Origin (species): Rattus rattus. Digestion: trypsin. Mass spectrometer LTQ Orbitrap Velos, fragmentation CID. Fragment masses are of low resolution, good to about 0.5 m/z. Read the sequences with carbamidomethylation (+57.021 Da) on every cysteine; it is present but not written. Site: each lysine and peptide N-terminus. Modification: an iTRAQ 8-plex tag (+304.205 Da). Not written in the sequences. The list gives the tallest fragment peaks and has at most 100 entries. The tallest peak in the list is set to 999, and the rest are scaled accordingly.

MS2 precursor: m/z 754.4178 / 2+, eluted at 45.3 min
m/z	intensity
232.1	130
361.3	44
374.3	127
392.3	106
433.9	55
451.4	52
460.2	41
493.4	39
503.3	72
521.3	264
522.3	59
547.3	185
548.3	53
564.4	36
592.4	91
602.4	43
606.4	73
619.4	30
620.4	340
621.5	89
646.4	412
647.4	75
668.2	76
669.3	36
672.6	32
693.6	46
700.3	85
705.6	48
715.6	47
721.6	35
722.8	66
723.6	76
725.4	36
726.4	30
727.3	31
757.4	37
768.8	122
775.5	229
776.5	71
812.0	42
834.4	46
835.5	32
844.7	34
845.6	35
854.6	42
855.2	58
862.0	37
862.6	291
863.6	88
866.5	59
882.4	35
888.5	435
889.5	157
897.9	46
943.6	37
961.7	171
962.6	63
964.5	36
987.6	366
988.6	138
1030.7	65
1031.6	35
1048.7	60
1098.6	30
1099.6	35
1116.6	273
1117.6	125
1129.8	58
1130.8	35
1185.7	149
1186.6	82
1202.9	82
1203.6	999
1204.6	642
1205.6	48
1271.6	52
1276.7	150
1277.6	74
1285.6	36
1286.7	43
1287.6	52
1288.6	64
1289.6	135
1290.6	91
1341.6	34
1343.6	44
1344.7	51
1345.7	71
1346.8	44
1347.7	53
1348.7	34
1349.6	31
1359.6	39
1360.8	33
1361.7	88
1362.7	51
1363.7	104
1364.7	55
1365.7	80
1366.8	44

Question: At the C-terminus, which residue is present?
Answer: R = arginine.

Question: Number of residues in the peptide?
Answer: Its length is 11 residues.

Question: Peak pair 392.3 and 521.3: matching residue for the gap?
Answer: The distance between the peaks is 129.0, which fits the residue mass of glutamate (E), 129.0.

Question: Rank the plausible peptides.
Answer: SEVLEVSVEGR
Assignment confidence: 0.99

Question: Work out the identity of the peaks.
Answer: 232.1 -> y(2)+; 361.3 -> y(3)+; 547.3 -> y(5)+; 646.4 -> y(6)+; 775.5 -> y(7)+; 888.5 -> y(8)+; 987.6 -> y(9)+; 1116.6 -> y(10)+; 392.3 -> b(1)+; 521.3 -> b(2)+; 620.4 -> b(3)+; 862.6 -> b(5)+; 961.7 -> b(6)+; 1048.7 -> b(7)+; 1276.7 -> b(9)+; 757.4 -> y(7)-H2O+; 1098.6 -> y(10)-H2O+; 1099.6 -> y(10)-NH3+; 503.3 -> b(2)-H2O+; 602.4 -> b(3)-H2O+; 715.6 -> b(4)-H2O+; 943.6 -> b(6)-H2O+; 1030.7 -> b(7)-H2O+; 1129.8 -> b(8)-H2O+; 493.4 -> a(2)+; 592.4 -> a(3)+; 705.6 -> a(4)+; 522.3 -> b(2)+ isotope; 548.3 -> y(5)+ isotope; 621.5 -> b(3)+ isotope; 647.4 -> y(6)+ isotope; 776.5 -> y(7)+ isotope; 863.6 -> b(5)+ isotope; 889.5 -> y(8)+ isotope; 962.6 -> b(6)+ isotope; 988.6 -> y(9)+ isotope; 1031.6 -> b(7)-H2O+ isotope; 1117.6 -> y(10)+ isotope; 1130.8 -> b(8)-H2O+ isotope; 1277.6 -> b(9)+ isotope

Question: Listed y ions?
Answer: y2, y3, y5, y6, y7, y8, y9 and y10.

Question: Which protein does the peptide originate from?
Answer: Autophagy-related protein 101 (Atg101, Q6AY69, Rattus norvegicus), residues 5 to 15.

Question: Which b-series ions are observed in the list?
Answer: b1, b2, b3, b5, b6, b7 and b9.